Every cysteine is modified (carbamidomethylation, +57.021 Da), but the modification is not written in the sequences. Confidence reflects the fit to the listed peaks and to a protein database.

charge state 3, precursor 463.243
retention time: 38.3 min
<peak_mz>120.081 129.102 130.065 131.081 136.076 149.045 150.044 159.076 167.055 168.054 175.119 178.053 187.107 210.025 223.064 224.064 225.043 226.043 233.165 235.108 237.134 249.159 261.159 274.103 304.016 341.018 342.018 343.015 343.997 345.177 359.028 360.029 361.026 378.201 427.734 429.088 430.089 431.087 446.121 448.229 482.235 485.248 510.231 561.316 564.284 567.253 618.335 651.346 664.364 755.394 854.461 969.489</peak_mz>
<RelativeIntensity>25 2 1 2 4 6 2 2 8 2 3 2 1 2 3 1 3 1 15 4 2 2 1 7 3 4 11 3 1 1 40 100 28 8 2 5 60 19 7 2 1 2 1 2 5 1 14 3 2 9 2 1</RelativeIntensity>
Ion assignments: 175.12: y1; 448.23: y3; 561.32: y4; 618.34: y5; 755.39: y6; 378.20: y6^2; 854.46: y7; 427.73: y7^2; 969.49: y8; 485.25: y8^2; 564.28: y10^2; 261.16: b2; 233.17: a2; 274.10: internal-SAD; 120.08: F immonium
Best hit: FISADVHGIWSR (0.99)
Formula: C64H94N18O17; Theoretical neutral mass: 1386.7044 Da; Matched intensity: 22%; Cleavages seen: 8 of 11; From protein: Ubiquitin-like modifier-activating enzyme 6 (UBA6, A0AVT1)

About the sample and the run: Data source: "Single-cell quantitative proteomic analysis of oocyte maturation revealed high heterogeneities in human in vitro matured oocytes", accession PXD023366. Species of origin: Homo sapiens. Experimental condition: material: oocyte (single cell); time: metaphase II; treatment: in vitro maturation. Proteins were subjected to digestion with trypsin. Precursors were fragmented using HCD; instrument: Q Exactive HF.